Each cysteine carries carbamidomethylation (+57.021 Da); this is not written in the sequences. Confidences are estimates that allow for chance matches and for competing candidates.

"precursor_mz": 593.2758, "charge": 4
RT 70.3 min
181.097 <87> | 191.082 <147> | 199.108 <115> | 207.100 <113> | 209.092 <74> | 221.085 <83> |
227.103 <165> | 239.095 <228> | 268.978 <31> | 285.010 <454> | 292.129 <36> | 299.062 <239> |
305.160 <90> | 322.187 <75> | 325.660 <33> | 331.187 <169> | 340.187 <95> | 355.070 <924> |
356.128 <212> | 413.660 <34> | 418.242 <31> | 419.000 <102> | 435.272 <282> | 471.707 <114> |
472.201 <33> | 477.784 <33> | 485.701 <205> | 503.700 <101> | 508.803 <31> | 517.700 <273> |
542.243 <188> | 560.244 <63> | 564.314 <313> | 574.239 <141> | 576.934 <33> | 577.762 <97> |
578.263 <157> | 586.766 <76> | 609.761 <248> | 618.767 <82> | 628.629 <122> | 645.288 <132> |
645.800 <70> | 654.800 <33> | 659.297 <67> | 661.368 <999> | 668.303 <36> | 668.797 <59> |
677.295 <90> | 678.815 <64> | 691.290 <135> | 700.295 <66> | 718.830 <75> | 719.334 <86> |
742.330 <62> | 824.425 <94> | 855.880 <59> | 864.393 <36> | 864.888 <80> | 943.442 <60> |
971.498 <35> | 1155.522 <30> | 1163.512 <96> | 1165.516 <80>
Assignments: no ion series assigned
ID: none found

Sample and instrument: The protein sample was treated with trypsin for digestion. The spectra come from Q Exactive, and fragmentation was by HCD.